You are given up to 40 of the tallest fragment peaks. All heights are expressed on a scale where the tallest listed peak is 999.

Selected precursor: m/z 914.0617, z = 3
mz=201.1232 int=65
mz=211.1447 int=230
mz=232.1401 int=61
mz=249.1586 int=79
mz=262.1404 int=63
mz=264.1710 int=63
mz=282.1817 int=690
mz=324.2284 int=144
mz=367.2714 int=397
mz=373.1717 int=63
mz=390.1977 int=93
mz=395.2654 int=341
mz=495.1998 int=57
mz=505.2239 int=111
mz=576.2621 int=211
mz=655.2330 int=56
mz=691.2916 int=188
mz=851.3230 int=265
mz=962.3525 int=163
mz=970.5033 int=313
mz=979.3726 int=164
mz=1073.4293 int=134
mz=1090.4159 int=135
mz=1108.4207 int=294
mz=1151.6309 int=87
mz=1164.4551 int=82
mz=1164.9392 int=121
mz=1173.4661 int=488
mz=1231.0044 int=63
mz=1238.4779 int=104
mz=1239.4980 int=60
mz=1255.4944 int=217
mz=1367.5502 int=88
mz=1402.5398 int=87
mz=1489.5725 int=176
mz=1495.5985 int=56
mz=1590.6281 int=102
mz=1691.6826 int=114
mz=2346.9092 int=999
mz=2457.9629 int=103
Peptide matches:
* APLIPMEHC[Carbamidomethyl]TTSFFEQC[Carbamidomethyl]DADQDK (very high)
Modifications: carbamidomethylation on C9 and carbamidomethylation on C17
Molecular formula: C116H174N30O41S3
Precursor mass error: +0.6 ppm
Bonds covered: 15 of 22
Protein: SPARC (sparc, Q6IQH0)
Protein's organism: Danio rerio
Residues whose order the peaks leave open: A1-L3, P5-C9, D22-K23
Peak assignments:
int. PL 211.1447
y2 262.1404
b3-H2O 264.1710
b3 282.1817
int. PLI 324.2284
a4 367.2714
y3-NH3 373.1717
y3 390.1977
b4 395.2654
int. PMEH 495.1998
y4 505.2239
y5 576.2621
int. PMEHC[Carbamidomethyl] 655.2330
y6 691.2916
y7 851.3230
y8-NH3 962.3525
y8 979.3726
y9-H2O 1090.4159
y9 1108.4207
y19-H2O++ 1164.4551
y19-NH3++ 1164.9392
y19++ 1173.4661
b21-H2O++ 1231.0044
y10-NH3 1238.4779
y10 1255.4944
y11 1402.5398
y12 1489.5725
y13 1590.6281
y14 1691.6826

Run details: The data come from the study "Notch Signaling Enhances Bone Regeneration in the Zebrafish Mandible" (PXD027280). Sample origin: Danio rerio. The digesting enzyme was trypsin. The instrument was Q Exactive HF. Where isotope peaks gave a fragment's charge, it was converted to its singly charged m/z.